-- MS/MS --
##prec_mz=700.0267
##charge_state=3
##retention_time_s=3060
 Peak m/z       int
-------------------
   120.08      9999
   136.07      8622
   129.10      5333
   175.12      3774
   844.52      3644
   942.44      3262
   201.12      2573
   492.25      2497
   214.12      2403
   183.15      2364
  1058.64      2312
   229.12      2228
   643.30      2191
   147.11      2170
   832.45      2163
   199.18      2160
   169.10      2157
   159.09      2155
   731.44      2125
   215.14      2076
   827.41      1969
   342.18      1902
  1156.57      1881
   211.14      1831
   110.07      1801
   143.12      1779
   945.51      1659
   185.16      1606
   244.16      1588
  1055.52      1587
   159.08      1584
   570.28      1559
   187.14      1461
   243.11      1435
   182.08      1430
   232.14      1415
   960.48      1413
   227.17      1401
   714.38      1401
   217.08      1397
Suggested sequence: VNQIGSLTETLDAIEMAHR
Confidence: 80%
Next best: VNQIGTLSETLDAIEMAHR (confidence 10%)
Matched peaks for the first candidate: 110.07 is immonium H, 175.12 is y1, 214.12 is b2, 342.18 is b3, 643.30 is y5, 827.41 is y7, 942.44 is y8, 1055.52 is y9, 1156.57 is y10

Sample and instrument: Sample details: organism: human gut metagenome; material: feces (ex vivo cultured gut microbiota). The peptides come from proteins digested with trypsin. Mass spectrometer Orbitrap Exploris 480, fragmentation HCD.